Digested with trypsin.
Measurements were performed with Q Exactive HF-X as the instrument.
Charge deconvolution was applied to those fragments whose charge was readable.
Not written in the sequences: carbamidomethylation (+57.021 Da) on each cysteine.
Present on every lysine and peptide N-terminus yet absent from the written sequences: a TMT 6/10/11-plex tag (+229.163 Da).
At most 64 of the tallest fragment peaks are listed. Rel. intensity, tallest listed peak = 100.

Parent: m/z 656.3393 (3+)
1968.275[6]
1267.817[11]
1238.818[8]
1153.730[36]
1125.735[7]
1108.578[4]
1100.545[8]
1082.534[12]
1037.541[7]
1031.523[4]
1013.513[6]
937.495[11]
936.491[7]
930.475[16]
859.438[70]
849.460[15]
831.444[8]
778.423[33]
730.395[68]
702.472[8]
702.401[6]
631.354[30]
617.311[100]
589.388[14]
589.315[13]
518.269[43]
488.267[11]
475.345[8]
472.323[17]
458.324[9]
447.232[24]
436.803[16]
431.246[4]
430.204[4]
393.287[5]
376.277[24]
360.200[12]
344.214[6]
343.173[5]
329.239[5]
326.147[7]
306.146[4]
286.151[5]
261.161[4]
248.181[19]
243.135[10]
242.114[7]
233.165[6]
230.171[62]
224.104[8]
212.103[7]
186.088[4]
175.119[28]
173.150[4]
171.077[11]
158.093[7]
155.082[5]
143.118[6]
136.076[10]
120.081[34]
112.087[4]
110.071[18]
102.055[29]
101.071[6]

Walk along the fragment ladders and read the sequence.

The precursor m/z of 656.3393 at charge 3+ translates to a neutral mass of 1965.996 Da.

y series | from C-terminus | start H2O + H+ (19.018):
y1 175.119: +156.101 = R
y3 360.200: +185.081 = perhaps A + N, or G + Q (order unknown)
y4 447.232: +87.032 = S
y5 518.269: +71.037 = A
y6 631.354: +113.085 = L/I
y7 778.423: +147.069 = F
y8 849.460: +71.037 = A
y9 936.491: +87.031 = S
y10 1037.541: +101.050 = T
y11 1108.578: +71.037 = A
End of the y ladder to MH+: 858.43 = residues left unassigned

In the b series, reading runs from the N-terminus and begins at a proton (1.007):
b1 344.214: +343.207 = N with the terminal +229.16
b2 431.246: +87.032 = S
b3 488.267: +57.021 = G
b4 617.311: +129.044 = E
b5 730.395: +113.084 = L/I
b6 859.438: +129.043 = E
b7 930.475: +71.037 = A
b8 1031.523: +101.048 = T

Together the steps give NSGELEATSAFLAS[185.081]R, with each open stretch written as its mass. Each L may be isoleucine.

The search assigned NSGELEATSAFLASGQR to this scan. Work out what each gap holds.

Gap 185.081 -> GQ (185.080)
Calculated mass 1965.996 Da; observed 1965.996 Da.

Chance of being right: 0.99
Peak assignments: 175.119 [y1], 360.200 [y3], 447.232 [y4], 518.269 [y5], 631.354 [y6], 778.423 [y7], 849.460 [y8], 936.491 [y9], 1037.541 [y10], 1108.578 [y11], 344.214 [b1], 431.246 [b2], 488.267 [b3], 617.311 [b4], 730.395 [b5], 859.438 [b6], 930.475 [b7], 1031.523 [b8], 158.093 [y1-NH3], 286.151 [y2-NH3], 343.173 [y3-NH3], 430.204 [y4-NH3], 831.444 [y8-H2O], 1013.513 [b8-H2O], 1100.545 [b9-H2O], 589.315 [a4], 702.401 [a5], 186.088 [int. GQ], 233.165 [int. FL-CO], 243.135 [int. EL], 261.161 [int. FL], 306.146 [int. SAF], 101.071 [Q immonium], 102.055 [E immonium], 112.087 [R-NH3 immonium], 120.081 [F immonium], 230.171 [whole tag]